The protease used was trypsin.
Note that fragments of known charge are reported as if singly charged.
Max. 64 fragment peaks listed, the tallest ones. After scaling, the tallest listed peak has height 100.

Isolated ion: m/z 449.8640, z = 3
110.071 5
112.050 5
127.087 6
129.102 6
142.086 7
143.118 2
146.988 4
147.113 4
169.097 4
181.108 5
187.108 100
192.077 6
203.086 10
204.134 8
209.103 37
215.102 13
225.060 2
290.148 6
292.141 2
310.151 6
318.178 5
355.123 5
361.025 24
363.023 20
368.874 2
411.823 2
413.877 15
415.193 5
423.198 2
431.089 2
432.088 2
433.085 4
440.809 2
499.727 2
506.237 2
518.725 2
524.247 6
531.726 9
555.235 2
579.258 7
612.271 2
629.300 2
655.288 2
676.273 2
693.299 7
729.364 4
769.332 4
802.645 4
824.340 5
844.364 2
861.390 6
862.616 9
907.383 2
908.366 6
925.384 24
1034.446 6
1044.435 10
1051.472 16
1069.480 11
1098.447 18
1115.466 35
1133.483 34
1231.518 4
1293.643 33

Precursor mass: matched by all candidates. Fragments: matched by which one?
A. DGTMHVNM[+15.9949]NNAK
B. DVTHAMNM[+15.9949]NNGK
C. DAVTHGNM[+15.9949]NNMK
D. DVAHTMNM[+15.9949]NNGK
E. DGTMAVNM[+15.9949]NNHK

D, which is DVAHTMNM[+15.9949]NNGK. Count the b and y ions that match: 1 for A, 11 for B, 5 for C, 14 for D and 1 for E.

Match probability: 0.99
Assignments:
m/z 110.07: imm H
m/z 129.10: y1-H2O
m/z 147.11: y1
m/z 181.11: internal AH-CO
m/z 187.11: a2
m/z 204.13: y2
m/z 209.10: internal AH
m/z 215.10: b2
m/z 292.14: internal AHT-H2O
m/z 310.15: internal AHT
m/z 318.18: y3
m/z 415.19: y4-NH3
m/z 423.20: b4
m/z 499.73: y9-CH4SO^2+
m/z 506.24: b5-H2O
m/z 524.25: b5
m/z 531.73: y9^2+
m/z 579.26: y5
m/z 629.30: y6-CH4SO
m/z 655.29: b6
m/z 676.27: y6-NH3
m/z 693.30: y6
m/z 769.33: b7
m/z 824.34: y7
m/z 861.39: y8-CH4SO
m/z 907.38: y8-H2O
m/z 908.37: y8-NH3
m/z 925.38: y8
m/z 1044.44: y9-H2O
m/z 1069.48: y10-CH4SO
m/z 1115.47: y10-H2O
m/z 1133.48: y10